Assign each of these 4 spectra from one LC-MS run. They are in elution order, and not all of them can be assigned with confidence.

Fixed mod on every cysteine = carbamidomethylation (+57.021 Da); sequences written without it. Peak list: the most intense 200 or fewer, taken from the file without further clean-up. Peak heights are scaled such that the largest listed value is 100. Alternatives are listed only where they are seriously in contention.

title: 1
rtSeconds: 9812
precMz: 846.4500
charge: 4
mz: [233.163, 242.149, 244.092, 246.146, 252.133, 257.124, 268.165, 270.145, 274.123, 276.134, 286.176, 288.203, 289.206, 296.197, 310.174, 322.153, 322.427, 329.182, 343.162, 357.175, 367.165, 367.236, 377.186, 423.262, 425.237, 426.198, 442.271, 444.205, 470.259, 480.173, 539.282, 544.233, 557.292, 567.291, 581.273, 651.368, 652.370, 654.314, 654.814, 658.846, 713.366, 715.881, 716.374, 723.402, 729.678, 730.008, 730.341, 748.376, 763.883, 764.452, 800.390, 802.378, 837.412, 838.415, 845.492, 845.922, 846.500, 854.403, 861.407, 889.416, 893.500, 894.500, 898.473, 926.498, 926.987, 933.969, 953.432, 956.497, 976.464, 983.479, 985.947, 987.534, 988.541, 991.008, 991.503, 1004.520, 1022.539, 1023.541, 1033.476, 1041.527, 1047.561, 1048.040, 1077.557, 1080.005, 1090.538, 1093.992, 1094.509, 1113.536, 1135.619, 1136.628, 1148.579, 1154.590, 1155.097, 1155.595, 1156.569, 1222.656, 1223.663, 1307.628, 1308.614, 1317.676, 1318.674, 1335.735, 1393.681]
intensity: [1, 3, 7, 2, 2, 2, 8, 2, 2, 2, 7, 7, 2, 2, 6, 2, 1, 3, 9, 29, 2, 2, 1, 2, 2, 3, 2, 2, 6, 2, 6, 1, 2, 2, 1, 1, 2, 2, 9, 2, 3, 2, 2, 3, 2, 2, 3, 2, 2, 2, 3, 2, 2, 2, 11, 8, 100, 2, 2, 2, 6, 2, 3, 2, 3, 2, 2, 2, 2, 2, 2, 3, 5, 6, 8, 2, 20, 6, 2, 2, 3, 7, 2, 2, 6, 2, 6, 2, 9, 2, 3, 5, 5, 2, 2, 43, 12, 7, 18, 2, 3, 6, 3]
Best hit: GNRVYIPCIYVLN(deam)KIDQISIEELDIIYK (prob. 0.35) or GNRVYIPCIYVLNKIDQISIEELDIIYK at M+1 (prob. 0.20) or GNRVYIPCIYVLNKIDQ(deam)ISIEELDIIYK (prob. 0.15) or GN(deam)RVYIPCIYVLNKIDQISIEELDIIYK (prob. 0.15)
Organism: Homo sapiens
Marked peaks for the leading candidate:
1222.656 → y10
357.175 → int IDQ
1022.539 → y8
1223.663 → y10+i
1135.619 → y9
310.174 → y2
1023.541 → y8+i
470.259 → int IDQI
1335.735 → y11
893.500 → y7
329.182 → int QIS
723.402 → y12-H2O²⁺
1318.674 → b11-NH3
423.262 → y3
1136.628 → y9+i
764.452 → y6
1317.676 → b11-H2O
715.881 → b12-H2O²⁺
1004.520 → y8-H2O
894.500 → y7+i
444.205 → int DQIS
651.368 → y5

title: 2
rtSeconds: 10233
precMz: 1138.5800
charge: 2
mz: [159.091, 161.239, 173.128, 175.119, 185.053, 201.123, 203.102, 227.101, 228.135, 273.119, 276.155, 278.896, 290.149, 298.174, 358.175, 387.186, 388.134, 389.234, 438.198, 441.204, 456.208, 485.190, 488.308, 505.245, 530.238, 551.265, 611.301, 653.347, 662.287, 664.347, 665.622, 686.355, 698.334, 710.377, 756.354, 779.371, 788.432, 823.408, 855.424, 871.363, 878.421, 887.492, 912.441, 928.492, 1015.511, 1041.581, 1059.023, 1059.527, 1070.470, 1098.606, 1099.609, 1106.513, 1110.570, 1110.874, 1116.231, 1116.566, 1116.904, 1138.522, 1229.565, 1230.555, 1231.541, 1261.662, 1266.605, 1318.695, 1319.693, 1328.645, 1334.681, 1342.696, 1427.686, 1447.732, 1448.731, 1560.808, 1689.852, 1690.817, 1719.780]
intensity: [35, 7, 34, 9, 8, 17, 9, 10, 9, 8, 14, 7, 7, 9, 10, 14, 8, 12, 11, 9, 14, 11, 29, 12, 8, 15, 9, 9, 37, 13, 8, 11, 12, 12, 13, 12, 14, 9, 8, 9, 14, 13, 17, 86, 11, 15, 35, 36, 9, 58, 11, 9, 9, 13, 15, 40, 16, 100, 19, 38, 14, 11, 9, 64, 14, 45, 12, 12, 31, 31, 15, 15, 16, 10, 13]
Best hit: SIADSIELEGYGLPDDIVIEK (prob. 0.99)
Theoretical neutral mass: 2275.1471 Da
Organism: Homo sapiens
Marked peaks:
928.492 → y8
1318.695 → y12
1098.606 → y10
173.128 → a2
1427.686 → b14-H2O
1447.732 → y13
488.308 → y4
201.123 → b2
1689.852 → y15
1448.731 → y13+i
1560.808 → y14
1041.581 → y9
1319.693 → y12+i
456.208 → b5-H2O
387.186 → b4
276.155 → y2
389.234 → y3
698.334 → b7-H2O
1099.609 → y10+i
1261.662 → y11
653.347 → int PDDIVI

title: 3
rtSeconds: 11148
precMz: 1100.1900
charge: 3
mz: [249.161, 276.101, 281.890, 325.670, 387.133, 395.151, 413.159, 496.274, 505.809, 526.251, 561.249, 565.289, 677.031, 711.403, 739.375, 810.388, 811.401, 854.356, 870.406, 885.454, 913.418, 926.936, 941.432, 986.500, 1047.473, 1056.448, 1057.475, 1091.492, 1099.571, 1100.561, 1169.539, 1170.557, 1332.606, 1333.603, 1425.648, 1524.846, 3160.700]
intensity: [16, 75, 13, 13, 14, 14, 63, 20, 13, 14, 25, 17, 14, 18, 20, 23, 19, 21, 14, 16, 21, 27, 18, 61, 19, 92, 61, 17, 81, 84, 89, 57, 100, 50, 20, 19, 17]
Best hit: IPVDASKPNPNDVEFDNLYLDMNGIIHPC at M+1 (prob. 0.85)
Theoretical neutral mass: 3296.5482 Da
Organism: Homo sapiens
Marked peaks:
1332.606 → y11
1056.448 → y9
1169.539 → y10
276.101 → y2
413.159 → y3
1170.557 → b21-NH3²⁺
1333.603 → y11+i
926.936 → b17²⁺
810.388 → y7
496.274 → b5
711.403 → b7
941.432 → y8
565.289 → b6-H2O
395.151 → y3-H2O

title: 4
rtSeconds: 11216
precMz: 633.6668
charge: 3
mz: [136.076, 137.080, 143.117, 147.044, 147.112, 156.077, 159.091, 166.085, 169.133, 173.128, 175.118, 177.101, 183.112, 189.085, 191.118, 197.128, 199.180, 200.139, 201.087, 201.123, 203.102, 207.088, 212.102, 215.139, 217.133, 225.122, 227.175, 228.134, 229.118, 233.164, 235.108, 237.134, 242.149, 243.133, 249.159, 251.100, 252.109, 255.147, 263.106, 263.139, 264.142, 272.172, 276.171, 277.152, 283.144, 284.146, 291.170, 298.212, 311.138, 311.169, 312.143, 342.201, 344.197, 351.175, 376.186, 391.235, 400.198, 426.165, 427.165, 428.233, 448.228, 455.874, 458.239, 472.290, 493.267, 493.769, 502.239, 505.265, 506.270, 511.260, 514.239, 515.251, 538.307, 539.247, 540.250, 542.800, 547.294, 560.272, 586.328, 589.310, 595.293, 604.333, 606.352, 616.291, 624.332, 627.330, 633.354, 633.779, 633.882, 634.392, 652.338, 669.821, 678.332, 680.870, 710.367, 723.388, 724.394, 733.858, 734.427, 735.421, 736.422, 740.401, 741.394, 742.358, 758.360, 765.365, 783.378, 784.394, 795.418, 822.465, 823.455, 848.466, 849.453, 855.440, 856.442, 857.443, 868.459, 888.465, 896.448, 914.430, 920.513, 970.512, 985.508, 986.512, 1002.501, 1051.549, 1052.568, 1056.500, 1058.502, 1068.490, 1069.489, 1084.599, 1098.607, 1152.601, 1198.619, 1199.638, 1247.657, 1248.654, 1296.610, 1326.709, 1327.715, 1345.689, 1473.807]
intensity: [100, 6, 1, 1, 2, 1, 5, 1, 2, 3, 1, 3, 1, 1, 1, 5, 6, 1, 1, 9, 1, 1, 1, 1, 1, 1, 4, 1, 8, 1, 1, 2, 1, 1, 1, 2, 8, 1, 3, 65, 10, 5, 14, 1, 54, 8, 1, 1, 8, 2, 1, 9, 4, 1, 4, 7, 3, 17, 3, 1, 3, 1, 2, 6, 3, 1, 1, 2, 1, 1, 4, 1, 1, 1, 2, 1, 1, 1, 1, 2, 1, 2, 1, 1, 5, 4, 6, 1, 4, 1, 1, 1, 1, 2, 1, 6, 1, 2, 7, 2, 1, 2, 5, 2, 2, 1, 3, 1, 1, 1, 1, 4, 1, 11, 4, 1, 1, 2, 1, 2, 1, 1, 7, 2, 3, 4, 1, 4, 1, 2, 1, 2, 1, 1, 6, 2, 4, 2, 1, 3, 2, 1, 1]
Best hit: YFDLIYVHNPVFKPF (prob. 0.99)
Theoretical neutral mass: 1897.9767 Da
Organism: Homo sapiens
Marked peaks:
136.076 → Y immonium
263.139 → y2
283.144 → a2
426.165 → b3
276.171 → int FK
264.142 → y2+i
201.123 → int DL-CO
342.201 → int DLI
252.109 → int HN
284.146 → a2+i
311.138 → b2
229.118 → int DL
985.508 → y8
734.427 → y6
391.235 → y3
199.180 → int LI-CO
137.080 → Y immonium+i
472.290 → int PVFK
624.332 → y10²⁺
197.128 → int PV
344.197 → int PVF
848.466 → y7
376.186 → int FDL
227.175 → int LI
514.239 → int YVHN
1247.657 → y10
448.228 → int VHNP
400.198 → int YVH
427.165 → b3+i
493.267 → y8²⁺
311.169 → int NPV
1084.599 → y9
986.512 → y8+i
458.239 → int NPVF
680.870 → y11²⁺
169.133 → int PV-CO
505.265 → int DLIY
237.134 → int VH
1248.654 → y10+i
277.152 → int IY
542.800 → y9²⁺
249.159 → int IY-CO
312.143 → b2+i
493.769 → y8²⁺+i
868.459 → y14²⁺
896.448 → b7-H2O
538.307 → y4
166.085 → y1
652.338 → b5
1473.807 → y12
351.175 → int VHN
539.247 → b4
212.102 → int NP

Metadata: The sample was taken from Homo sapiens. Experimental condition: material: cultured cells; medium: RPMI 1640 with 10% fetal calf serum. Acquired with HCD fragmentation.